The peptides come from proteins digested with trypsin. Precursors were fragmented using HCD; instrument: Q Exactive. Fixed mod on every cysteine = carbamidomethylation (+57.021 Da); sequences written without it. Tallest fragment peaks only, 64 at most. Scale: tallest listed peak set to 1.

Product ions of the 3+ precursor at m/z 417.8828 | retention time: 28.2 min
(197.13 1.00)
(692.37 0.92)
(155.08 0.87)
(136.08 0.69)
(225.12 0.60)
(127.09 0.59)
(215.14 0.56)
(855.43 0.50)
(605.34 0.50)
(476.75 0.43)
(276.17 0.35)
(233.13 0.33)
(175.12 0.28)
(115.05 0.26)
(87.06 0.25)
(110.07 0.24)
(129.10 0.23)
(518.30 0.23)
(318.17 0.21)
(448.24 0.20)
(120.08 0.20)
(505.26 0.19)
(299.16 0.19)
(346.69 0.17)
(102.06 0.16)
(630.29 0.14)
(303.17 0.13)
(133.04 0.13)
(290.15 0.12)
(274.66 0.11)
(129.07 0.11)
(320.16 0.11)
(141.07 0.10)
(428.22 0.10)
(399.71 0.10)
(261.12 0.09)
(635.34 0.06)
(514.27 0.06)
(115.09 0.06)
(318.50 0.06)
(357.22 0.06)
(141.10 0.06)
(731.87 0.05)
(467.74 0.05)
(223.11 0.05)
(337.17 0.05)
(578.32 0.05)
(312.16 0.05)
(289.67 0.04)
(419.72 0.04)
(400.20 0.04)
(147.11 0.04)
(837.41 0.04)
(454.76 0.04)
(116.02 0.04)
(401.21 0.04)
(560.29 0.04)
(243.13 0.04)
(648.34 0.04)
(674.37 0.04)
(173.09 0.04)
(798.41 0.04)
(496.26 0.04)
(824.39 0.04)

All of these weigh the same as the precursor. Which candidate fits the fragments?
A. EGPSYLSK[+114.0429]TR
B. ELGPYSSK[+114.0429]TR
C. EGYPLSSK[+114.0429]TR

B

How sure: near certain
Interpreted peaks: a1 102.06 | internal GP-CO 127.09 | immonium Y 136.08 | internal GP 155.08 | y1 175.12 | a2 215.14 | b2-H2O 225.12 | internal PY-CO 233.13 | b2 243.13 | internal PY 261.12 | y2 276.17 | y4++ 303.17 | y8+++ 337.17 | y5++ 346.69 | y6++ 428.22 | y7-H2O++ 467.74 | y7++ 476.75 | y8++ 505.26 | y3 518.30 | y4 605.34 | y5 692.37 | y6 855.43